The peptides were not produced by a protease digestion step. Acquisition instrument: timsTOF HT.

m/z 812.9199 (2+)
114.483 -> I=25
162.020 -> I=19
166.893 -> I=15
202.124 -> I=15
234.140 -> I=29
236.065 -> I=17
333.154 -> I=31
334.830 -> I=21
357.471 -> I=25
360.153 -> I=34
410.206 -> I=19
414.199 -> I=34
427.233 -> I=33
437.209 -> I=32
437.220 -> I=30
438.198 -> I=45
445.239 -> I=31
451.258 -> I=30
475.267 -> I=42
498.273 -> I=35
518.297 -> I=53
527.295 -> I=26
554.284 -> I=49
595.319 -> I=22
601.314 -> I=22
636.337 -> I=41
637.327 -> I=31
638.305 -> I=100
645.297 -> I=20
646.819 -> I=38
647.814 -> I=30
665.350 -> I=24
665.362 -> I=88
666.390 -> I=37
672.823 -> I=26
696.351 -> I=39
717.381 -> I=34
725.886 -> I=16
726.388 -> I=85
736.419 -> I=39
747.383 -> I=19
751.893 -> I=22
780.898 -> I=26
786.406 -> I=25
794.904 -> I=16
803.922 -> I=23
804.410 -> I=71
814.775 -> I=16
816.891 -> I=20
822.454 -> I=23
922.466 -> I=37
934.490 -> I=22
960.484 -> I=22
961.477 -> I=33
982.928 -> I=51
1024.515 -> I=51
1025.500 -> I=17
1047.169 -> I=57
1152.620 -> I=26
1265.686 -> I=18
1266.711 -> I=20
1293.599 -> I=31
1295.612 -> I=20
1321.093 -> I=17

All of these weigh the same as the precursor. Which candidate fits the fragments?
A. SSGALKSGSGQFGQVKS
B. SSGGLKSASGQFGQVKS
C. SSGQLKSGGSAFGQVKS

(C)

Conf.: 99%
Peak annotations:
- b4, 360.153
- y5, 518.297
- b12^2, 554.284
- b14-17^2, 638.305
- b14^2, 646.819
- y6, 665.362
- b15^2, 696.351
- y15-17^2, 717.381
- y15^2, 725.886
- b16-17^2, 751.893
- parent-18^2, 803.922
- parent-17^2, 804.410
- b11, 960.484
- y11, 1024.515
- y12, 1152.620
- y13, 1265.686